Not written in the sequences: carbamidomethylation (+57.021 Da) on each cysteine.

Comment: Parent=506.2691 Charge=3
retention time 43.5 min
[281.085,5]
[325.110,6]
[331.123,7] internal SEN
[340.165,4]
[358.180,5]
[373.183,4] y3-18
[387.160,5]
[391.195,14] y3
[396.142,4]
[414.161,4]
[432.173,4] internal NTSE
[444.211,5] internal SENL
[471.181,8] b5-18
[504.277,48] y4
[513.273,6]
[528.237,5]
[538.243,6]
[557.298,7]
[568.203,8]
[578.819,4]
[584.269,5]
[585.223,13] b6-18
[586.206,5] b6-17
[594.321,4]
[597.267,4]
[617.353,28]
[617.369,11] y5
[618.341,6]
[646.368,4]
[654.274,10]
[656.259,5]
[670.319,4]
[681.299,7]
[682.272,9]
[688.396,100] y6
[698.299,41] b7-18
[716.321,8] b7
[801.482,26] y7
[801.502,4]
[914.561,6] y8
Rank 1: GNTSENLIALLESR
Probability: 90%
Modified residues: none
Intensity explained: 65%
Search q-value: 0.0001
Precursor neutral mass: 1515.785 Da

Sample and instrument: The sample originates from Caulobacter vibrioides NA1000. Sample details: strain: NA1000; material: whole cells. The protease used was trypsin. The peptides were measured on timsTOF Pro.